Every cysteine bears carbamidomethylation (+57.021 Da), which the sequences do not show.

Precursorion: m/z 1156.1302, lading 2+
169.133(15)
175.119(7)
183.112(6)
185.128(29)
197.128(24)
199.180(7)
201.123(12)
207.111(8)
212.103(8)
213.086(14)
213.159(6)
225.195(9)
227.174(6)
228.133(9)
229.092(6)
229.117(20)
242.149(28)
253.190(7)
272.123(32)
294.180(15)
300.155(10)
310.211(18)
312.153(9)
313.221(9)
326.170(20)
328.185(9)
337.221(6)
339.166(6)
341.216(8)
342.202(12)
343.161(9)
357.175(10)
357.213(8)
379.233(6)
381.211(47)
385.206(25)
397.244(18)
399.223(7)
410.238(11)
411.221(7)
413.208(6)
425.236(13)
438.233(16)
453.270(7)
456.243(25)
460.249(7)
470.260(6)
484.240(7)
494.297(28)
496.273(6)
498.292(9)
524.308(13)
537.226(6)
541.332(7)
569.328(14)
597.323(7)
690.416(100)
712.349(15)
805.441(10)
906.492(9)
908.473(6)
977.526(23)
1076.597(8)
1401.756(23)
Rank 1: AIGVDLLNNPDLVATDPVISFK
Estimated probability: 0.99
Monoisotopic mass: 2310.2471 Da
Precursor mass error: -0.5 ppm
Backbone bonds with an ion: 14 of 21
Precursor neutral mass: 2310.246 Da
Peaks accounted for:
int PV-CO	169.133
int IS-H2O	183.112
b2	185.128
int PV	197.128
int LL-CO	199.180
int IS	201.123
int NP	212.103
int PD	213.086
int LV	213.159
int LL	227.174
int LN	228.133
int NN	229.092
int DL	229.117
b3	242.149
int GVD	272.123
y2	294.180
int PVI	310.211
int DPV	312.153
a4	313.221
int PDL	326.170
int VDL	328.185
b4	341.216
int DLL	342.202
y3	381.211
int IGVD	385.206
int PVIS	397.244
int DLVA	399.223
int PDLV	425.236
b5-H2O	438.233
b5	456.243
y4	494.297
int PDLVA	496.273
a6	541.332
b6	569.328
int PDLVAT	597.323
y6	690.416
y7	805.441
y8	906.492
y9	977.526
y10	1076.597
y13	1401.756

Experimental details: Cleaved with trypsin. Fragmented by HCD.